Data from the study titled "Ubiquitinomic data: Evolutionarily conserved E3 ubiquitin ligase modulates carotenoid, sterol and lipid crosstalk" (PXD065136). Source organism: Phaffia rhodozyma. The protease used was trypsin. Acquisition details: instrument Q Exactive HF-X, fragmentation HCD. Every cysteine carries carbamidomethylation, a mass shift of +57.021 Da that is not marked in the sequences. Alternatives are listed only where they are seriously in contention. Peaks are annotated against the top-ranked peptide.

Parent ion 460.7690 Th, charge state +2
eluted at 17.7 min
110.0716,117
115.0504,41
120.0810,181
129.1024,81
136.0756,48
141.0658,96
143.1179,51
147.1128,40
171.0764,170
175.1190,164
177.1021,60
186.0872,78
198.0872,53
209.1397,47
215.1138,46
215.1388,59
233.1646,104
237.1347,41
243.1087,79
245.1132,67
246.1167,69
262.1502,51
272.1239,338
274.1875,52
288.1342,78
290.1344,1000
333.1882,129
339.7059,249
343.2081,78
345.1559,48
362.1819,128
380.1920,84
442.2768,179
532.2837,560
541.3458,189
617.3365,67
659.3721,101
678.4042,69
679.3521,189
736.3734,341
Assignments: y6^2+ at 339.71, y5 at 541.35, y4 at 442.28, y1 at 175.12, b3-H2O at 362.18, immonium H at 110.07, b3 at 380.19, y3 at 343.21, y6 at 678.40, a2 at 215.14
First choice: IEHVVPAR (99%)
Mods: none
Elemental formula: C41H69N13O11
Bonds covered: 5 of 7
Taxon: Phaffia rhodozyma
Precursor neutral mass: 919.523 Da
Another precursor seems to contribute: GGAGFAQASR/2 at m/z 461.23, with b2 at 115.05, b3 at 186.09, b4 at 243.11, y2 at 262.15, y3 at 333.19, y5 at 532.28, y6 at 679.35, y7 at 736.37